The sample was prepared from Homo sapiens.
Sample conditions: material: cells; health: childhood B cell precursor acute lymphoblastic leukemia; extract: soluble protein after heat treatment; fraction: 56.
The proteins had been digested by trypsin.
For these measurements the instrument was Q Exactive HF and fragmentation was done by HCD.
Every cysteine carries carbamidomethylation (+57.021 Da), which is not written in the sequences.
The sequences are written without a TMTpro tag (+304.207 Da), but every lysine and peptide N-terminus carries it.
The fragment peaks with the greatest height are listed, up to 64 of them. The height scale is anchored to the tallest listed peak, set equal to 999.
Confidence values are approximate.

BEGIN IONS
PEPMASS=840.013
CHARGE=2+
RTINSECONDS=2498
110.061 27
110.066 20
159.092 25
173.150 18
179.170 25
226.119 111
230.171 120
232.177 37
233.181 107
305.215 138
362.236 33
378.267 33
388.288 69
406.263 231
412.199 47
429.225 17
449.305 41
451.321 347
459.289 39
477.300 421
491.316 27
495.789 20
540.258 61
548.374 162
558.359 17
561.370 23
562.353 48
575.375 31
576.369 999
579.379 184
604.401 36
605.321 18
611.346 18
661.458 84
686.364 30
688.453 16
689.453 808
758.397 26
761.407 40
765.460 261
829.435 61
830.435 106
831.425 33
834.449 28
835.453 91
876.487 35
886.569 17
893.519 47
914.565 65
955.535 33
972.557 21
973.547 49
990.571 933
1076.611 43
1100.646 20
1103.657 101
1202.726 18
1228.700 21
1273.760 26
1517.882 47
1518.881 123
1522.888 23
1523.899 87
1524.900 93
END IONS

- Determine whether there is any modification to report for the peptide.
  Modifications to report: none.

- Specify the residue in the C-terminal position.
  Lysine (K)

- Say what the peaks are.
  {"159.092": "W immonium", "226.119": "PQ internal", "305.215": "intact tag", "378.267": "a1", "406.263": "b1", "412.199": "PQW internal", "449.305": "a2", "451.321": "y1", "459.289": "b2-H2O", "477.300": "b2", "495.789": "y5^2", "540.258": "PQWQ internal", "548.374": "a3", "558.359": "b3-H2O", "561.370": "y2-H2O", "562.353": "y2-NH3", "576.369": "b3", "579.379": "y2", "661.458": "a4", "689.453": "b4", "765.460": "y3", "876.487": "y4-NH3", "886.569": "a6", "893.519": "y4", "914.565": "b6", "973.547": "y5-NH3", "990.571": "y5", "1100.646": "b7", "1103.657": "y6", "1202.726": "y7", "1228.700": "b8", "1273.760": "y8"}

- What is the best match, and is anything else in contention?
  TAVIPQWQK, probability 0.99

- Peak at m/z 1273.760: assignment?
  Peak m/z 1273.760 -> y8: the last 8 residues (AVIPQWQK), charge 1+.

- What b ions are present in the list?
  b1, b2, b3, b4, b6, b7 and b8.

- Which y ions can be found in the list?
  y1, y2, y3, y4, y5, y6, y7 and y8.